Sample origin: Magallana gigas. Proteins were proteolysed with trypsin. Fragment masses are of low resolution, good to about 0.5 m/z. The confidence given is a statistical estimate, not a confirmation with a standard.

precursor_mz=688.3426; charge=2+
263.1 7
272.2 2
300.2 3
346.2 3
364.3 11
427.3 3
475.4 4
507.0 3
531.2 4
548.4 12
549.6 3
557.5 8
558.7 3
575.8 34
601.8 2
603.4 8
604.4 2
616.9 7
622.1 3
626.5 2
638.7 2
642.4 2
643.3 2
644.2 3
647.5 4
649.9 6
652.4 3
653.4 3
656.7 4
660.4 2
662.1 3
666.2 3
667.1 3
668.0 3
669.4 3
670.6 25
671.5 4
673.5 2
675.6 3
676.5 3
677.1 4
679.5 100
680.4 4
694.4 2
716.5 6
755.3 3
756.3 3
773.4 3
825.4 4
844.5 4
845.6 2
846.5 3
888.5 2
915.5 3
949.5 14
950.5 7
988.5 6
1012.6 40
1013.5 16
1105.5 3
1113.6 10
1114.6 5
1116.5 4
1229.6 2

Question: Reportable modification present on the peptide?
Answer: Yes, modified as follows: oxidation on M2.

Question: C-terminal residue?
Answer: The residue is lysine (K).

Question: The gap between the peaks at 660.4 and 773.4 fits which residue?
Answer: A difference of 113.0 is observed; it matches leucine or isoleucine (L/I), residue mass 113.1.

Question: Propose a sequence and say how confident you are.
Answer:
1. DM(+15.99)TPAQIDEVLK (99%)

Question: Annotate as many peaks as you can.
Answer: {"603.4": "y5", "716.5": "y6", "844.5": "y7", "915.5": "y8", "1012.6": "y9", "1113.6": "y10", "557.5": "y10^2", "263.1": "b2", "364.3": "b3", "660.4": "b6", "773.4": "b7", "888.5": "b8", "1116.5": "b10", "1229.6": "b11", "548.4": "y10-H2O^2", "346.2": "b3-H2O", "642.4": "b6-H2O", "755.3": "b7-H2O", "679.5": "parent-H2O^2", "604.4": "y5 13C", "845.6": "y7 13C", "1013.5": "y9 13C", "1114.6": "y10 13C"}

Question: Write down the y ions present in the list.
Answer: y5, y6, y7, y8, y9 and y10.

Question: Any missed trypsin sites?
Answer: No missed sites.

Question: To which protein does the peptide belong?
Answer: Sodium/potassium-transporting ATPase subunit alpha (CGI_10005591, K1R0L4), residues 699 to 710.

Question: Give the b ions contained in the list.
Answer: b2, b3, b6, b7, b8, b10 and b11.